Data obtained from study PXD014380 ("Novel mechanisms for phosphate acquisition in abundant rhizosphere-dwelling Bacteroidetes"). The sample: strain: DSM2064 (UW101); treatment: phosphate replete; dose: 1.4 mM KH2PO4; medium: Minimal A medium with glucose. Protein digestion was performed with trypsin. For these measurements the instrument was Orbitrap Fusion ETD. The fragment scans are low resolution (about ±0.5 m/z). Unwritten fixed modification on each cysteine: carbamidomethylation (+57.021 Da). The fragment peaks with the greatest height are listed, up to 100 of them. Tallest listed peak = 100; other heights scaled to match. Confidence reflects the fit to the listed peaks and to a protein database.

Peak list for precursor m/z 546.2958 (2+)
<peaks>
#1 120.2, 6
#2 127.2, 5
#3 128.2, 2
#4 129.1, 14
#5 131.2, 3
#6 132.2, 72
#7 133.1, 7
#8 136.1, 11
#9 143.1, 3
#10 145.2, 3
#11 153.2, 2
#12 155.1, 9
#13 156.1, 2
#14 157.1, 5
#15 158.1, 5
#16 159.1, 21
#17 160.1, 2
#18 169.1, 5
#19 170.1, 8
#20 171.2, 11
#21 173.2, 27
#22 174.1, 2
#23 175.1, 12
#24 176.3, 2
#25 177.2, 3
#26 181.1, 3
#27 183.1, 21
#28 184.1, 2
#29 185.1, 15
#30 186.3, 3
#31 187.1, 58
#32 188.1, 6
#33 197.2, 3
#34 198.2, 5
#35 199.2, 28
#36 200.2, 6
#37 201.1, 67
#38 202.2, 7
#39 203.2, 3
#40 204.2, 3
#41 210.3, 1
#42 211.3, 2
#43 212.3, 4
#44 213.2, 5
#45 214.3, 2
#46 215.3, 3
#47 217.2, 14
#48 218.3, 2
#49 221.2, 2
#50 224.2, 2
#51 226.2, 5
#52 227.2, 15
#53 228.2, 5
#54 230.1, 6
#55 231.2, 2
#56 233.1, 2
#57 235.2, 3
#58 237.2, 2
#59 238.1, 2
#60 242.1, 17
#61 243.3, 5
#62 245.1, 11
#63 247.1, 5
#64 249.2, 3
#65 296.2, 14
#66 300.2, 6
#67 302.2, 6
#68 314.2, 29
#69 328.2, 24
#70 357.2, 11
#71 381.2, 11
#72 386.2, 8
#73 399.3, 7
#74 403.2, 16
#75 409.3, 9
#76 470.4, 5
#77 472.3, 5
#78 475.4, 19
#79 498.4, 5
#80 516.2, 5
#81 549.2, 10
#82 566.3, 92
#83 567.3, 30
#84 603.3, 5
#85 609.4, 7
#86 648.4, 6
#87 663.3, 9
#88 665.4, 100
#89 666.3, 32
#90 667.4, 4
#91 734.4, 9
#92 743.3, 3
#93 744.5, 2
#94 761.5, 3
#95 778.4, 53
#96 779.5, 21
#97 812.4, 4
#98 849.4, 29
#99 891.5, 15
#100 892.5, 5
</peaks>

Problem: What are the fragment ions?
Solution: 175.1 [y1 +R], 403.2 [y3 +NN], 566.3 [y4 +Y], 665.4 [y5 +V], 778.4 [y6 +L], 891.5 [y7 +L], 201.1 [b2 +EA], 314.2 [b3 +L], 157.1 [y1-H2O], 386.2 [y3-NH3], 549.2 [y4-NH3], 648.4 [y5-NH3], 761.5 [y6-NH3], 183.1 [b2-H2O], 296.2 [b3-H2O], 409.3 [b4-H2O], 173.2 [a2], 399.3 [a4], 498.4 [a5], 136.1 [immonium Y], 567.3 [y4 13C], 666.3 [y5 13C], 779.5 [y6 13C], 892.5 [y7 13C]

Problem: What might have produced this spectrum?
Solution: EALLVYNNR (0.99)

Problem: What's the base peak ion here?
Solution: That peak, m/z 665.4, is y5: the last 5 residues (VYNNR), charge 1+.